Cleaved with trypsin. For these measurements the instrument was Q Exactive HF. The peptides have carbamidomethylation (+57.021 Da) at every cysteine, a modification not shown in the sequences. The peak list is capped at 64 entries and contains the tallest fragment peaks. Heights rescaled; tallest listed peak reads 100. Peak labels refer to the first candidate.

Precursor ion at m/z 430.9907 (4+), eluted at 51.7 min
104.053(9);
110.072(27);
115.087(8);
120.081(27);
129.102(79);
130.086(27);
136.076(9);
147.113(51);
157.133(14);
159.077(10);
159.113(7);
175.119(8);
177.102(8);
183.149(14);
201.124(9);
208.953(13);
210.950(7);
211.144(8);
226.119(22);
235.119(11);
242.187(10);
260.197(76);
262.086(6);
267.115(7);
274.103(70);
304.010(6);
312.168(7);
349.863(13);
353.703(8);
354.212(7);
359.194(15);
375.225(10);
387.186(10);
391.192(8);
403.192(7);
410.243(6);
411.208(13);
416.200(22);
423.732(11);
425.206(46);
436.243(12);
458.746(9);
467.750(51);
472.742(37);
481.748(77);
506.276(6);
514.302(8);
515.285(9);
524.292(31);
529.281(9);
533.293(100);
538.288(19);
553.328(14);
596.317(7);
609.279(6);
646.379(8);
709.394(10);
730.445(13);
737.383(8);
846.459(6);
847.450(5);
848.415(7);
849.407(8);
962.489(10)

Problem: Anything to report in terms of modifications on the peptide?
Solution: No, none to report.

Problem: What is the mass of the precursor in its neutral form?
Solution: Using (m/z − 1.00728) × 4, the mass is 1719.934 Da.

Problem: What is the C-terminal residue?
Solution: The residue is lysine (K).

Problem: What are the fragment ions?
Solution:
- 533.293: y5
- 129.102: y1-H2O
- 481.748: b8(2+)
- 260.197: y2
- 274.103: internal TGD
- 147.113: y1
- 472.742: b8-H2O(2+)
- 130.086: y1-NH3
- 110.072: H immonium
- 226.119: internal PQ
- 538.288: b9(2+)
- 359.194: b9(3+)
- 183.149: a2
- 235.119: internal PH
- 962.489: b8
- 159.077: internal TG
- 242.187: y2-H2O
- 387.186: internal ITGD
- 375.225: y3
- 529.281: b9-H2O(2+)
- 515.285: y5-H2O
- 211.144: b2
- 646.379: y6
- 354.212: internal PQK
- 609.279: internal PHTCL
- 262.086: internal TC

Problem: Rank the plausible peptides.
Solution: IPQKPHTCLITGDIK
Assignment confidence: 99%

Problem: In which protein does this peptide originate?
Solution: GTP cyclohydrolase 1 type 2 homolog (HCBAA847_0270, A0AAI8MKS6), residues 191 to 205.

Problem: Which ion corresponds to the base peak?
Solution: The ion y5 gives the peak at m/z 533.293; it corresponds to the last 5 residues (TGDIK), charge 1+.

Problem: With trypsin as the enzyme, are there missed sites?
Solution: It has none.

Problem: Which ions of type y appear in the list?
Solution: y1, y2, y3, y5 and y6.